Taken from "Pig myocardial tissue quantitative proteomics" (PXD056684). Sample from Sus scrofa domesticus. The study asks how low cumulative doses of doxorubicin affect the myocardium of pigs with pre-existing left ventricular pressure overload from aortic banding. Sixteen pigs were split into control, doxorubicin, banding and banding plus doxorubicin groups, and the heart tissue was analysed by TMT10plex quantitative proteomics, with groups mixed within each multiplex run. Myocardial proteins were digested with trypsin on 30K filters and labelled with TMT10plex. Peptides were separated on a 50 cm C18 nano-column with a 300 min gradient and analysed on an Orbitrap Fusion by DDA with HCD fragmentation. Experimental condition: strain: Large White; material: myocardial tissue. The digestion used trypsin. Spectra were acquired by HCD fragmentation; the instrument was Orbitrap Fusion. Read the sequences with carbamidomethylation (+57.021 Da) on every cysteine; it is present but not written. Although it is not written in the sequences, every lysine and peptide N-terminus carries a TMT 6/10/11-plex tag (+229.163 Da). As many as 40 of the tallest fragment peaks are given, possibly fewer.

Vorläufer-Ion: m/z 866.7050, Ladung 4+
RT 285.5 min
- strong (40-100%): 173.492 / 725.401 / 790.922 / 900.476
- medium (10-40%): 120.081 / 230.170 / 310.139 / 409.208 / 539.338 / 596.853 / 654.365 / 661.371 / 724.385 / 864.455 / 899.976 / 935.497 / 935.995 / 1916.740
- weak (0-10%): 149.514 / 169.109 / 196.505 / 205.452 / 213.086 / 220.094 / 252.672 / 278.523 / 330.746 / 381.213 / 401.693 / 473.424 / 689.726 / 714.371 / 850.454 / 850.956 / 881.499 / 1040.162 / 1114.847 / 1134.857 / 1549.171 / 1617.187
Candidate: FSKEEIEQMFAAFPPDVTGNLDYK
Confidence: 90%
PTMs: only the fixed ones | Molecular formula: C151[13C]12H246N31[15N]3O46S | Error: -2.3 ppm | Matched intensity: 63% | Backbone bonds with an ion: 11 of 23 | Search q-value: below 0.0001 | Precursor neutral mass: 3462.791 Da | Order not shown by the fragments: F1-I6, P14-G19, N20-L21, Y23-K24
Explained peaks: F immonium (120.081), internal-PD (213.086), whole tag (230.170), internal-PPD (310.139), internal-PPDV (409.208), y2 (539.338), b6^2 (596.853), y3 (654.365), b7^2 (661.371), y11^2 (724.385), b8^2 (725.401), b9^2 (790.922), b10^2 (864.455), y5 (881.499), b11^2 (899.976), b11^2 13C (900.476), b12^2 (935.497), b12^2 13C (935.995)